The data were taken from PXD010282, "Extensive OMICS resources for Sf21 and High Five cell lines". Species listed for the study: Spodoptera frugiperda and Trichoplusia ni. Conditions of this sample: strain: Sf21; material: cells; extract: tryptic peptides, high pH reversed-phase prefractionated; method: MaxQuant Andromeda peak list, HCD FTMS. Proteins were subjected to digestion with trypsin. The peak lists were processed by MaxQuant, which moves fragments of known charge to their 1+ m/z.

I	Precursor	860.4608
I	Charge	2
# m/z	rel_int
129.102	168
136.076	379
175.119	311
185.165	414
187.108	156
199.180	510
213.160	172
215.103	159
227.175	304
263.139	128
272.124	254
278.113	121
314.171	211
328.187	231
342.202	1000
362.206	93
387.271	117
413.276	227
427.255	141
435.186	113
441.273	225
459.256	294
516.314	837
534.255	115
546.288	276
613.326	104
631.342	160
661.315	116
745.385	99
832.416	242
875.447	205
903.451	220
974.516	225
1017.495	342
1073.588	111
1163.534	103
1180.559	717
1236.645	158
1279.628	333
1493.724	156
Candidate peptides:
1. IVN[+0.9840]GVYVVTLDSPNTK (high)
Mods: deamidation on N3; Molecular formula: C77H126N18O26; Precursor error: -1.2 ppm; Share of listed intensity explained: 35%; Precursor neutral mass: 1718.907 Da
Interpreted peaks: 185.165 a2; 136.076 immonium Y; 459.256 y4; 546.288 y5; 272.124 int. VN[+0.9840]G; 328.187 b3; 413.276 int. VVTL; 974.516 y9; 875.447 y8; 213.160 b2; 129.102 y1-H2O; 1236.645 y11; 661.315 y6; 435.186 int. N[+0.9840]GVY; 1073.588 y10; 745.385 y14-H2O++; 362.206 y3